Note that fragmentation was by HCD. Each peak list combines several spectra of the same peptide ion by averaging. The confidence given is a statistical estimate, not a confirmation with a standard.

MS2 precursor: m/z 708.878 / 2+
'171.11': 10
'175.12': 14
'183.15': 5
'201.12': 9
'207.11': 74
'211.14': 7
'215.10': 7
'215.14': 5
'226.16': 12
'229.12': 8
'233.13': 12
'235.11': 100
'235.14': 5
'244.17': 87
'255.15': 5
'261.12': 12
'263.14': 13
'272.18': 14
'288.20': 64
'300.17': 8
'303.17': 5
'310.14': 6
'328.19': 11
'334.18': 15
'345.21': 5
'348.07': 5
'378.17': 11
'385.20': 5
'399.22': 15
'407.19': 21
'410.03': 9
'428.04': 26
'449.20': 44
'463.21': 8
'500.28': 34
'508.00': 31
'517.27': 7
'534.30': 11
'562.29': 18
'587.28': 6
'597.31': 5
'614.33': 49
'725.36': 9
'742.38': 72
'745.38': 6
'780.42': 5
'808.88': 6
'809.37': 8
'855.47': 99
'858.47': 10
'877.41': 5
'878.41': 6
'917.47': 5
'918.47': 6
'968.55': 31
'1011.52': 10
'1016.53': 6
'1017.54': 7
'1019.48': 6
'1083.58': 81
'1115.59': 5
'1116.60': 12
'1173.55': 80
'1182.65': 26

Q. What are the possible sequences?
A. AYVDILQNPDIR
Confidence: 0.99

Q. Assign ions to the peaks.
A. 175.12 [y1], 288.20 [y2], 500.28 [y4], 614.33 [y5], 742.38 [y6], 855.47 [y7], 968.55 [y8], 1083.58 [y9], 1182.65 [y10], 235.11 [b2], 334.18 [b3], 449.20 [b4], 562.29 [b5], 917.47 [b8], 725.36 [y6-NH3], 207.11 [a2], 534.30 [a5], 201.12 [int DI-CO], 215.10 [int VD], 229.12 [int DI], 235.14 [int YV-CO], 263.14 [int YV], 328.19 [int VDI], 378.17 [int YVD]

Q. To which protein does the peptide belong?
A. Glutaredoxin 4 (grxD, P0AC69), residues 48 to 59.